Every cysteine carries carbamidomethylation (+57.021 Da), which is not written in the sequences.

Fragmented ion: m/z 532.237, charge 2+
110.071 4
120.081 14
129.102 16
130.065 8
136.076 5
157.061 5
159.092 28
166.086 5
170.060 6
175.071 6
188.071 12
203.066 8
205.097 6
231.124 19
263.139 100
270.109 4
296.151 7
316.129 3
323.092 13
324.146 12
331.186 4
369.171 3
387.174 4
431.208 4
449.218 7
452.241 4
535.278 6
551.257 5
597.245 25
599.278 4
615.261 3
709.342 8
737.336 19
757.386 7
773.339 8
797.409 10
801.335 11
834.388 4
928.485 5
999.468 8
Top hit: SDM[Oxidation]KHWPF
Posterior probability: 99%
Mods: oxidation on M3
Molecular formula: C49H66N12O13S
Calculated mass: 1062.4593 Da
Share of listed intensity explained: 67%
Cleavages seen: 4 of 7
Neutral mass: 1062.459 Da
Specificity: one end was not made by the enzyme
Residues whose order the peaks leave open: S1-D2, M3-H5
Peak identities:
110.071 4 imm(H)
120.081 14 imm(F)
129.102 16 ?
130.065 8 ?
136.076 5 ?
157.061 5 ?
159.092 28 imm(W)
166.086 5 y1
170.060 6 ?
175.071 6 a2
188.071 12 ?
203.066 8 b2
205.097 6 ?
231.124 19 ?
263.139 100 y2
270.109 4 ?
296.151 7 internal HW-CO
316.129 3 ?
323.092 13 ?
324.146 12 internal HW
331.186 4 ?
369.171 3 ?
387.174 4 ?
431.208 4 y6++
449.218 7 y3
452.241 4 internal KHW
535.278 6 ?
551.257 5 b5-CH4SO
597.245 25 b5-H2O
599.278 4 internal M[Oxidation]KHW
615.261 3 b5
709.342 8 ?
737.336 19 b6-CH4SO
757.386 7 ?
773.339 8 a6
797.409 10 y6-CH4SO
801.335 11 b6
834.388 4 b7-CH4SO
928.485 5 ?
999.468 8 ?

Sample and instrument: The sample was obtained from Caenorhabditis elegans. Sample details: strain: syp-4::ha(ie29); gfp::cosa-1(meIs8); genotype: HA-tagged SYP-4, GFP-tagged COSA-1; material: meiotic nuclei from germline; time: young adult (48 hours after L1); medium: peptone-enriched nematode growth medium with E. coli OP50; treatment: bait: anti-HA antibody (SYP-4::HA); extract: anti-HA immunoprecipitation, in-gel digestion. The proteins underwent chymotrypsin digestion.